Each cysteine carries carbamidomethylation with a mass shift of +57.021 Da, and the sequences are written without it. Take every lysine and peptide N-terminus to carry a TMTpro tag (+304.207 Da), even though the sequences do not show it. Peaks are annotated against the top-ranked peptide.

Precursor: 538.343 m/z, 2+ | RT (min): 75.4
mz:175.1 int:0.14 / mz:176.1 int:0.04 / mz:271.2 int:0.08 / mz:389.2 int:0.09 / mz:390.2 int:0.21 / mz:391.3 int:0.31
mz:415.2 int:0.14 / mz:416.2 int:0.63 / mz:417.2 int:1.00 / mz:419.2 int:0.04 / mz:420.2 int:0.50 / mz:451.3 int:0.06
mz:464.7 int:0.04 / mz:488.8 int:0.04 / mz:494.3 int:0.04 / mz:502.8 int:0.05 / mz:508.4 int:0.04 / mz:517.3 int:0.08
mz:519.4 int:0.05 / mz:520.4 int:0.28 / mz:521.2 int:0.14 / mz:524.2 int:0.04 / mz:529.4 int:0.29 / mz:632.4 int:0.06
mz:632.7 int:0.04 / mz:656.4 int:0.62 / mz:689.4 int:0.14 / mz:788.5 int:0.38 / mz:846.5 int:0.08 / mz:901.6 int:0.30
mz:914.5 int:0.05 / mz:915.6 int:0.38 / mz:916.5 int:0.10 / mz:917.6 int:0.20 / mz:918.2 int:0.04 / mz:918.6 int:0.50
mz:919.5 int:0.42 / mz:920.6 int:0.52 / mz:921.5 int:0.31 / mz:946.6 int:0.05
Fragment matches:
m/z 175.1: y1 +R
m/z 656.4: y6
m/z 420.2: b1 +D
m/z 519.4: b2 +V
m/z 632.4: b3 +L
m/z 689.4: b4 +G
m/z 788.5: b5 +V
m/z 901.6: b6 +L
m/z 271.2: y2-NH3
m/z 529.4: precursor-H2O^2
Ranked matches:
1. DVLGVLR (about even)
2. DVIGVIR (about even)
Precursor neutral mass: 1074.671 Da

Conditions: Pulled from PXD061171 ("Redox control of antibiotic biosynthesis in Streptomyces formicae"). The specimen is from Streptomyces formicae. Conditions of this sample: material: whole-cell biomass; medium: SFM agar; time: 5 days growth. Enzymatic digestion was performed using trypsin. How were the spectra acquired? On Orbitrap Eclipse, using CID. Fragment masses are of low resolution, good to about 0.5 m/z.